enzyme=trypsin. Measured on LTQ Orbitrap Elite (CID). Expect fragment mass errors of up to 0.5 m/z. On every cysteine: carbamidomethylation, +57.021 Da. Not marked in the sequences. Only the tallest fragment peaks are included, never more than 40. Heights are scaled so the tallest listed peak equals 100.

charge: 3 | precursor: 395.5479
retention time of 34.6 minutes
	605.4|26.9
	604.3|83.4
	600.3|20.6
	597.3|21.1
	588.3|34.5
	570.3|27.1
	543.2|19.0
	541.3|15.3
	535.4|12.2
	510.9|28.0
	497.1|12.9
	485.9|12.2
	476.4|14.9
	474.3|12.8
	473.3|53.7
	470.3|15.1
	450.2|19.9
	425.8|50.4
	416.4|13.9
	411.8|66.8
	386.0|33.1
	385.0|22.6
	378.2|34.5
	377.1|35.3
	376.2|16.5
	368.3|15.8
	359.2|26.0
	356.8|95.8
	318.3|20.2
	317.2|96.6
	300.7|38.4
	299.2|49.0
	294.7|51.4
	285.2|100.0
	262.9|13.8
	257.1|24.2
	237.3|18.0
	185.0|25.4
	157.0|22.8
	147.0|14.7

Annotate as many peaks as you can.
147.0: y1
317.2: y2
416.4: y3
473.3: y4
237.3: y4++
588.3: y5
294.7: y5++
368.3: y6++
450.2: b4
597.3: b5
356.8: b6++
510.9: b9-H2O++
299.2: b5++ or y2-H2O
474.3: y4 M+1

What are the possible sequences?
{"SKSFFDGVK[+42.0106]K": "95%"}

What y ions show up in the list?
y1, y2, y3, y4, y5 and y6.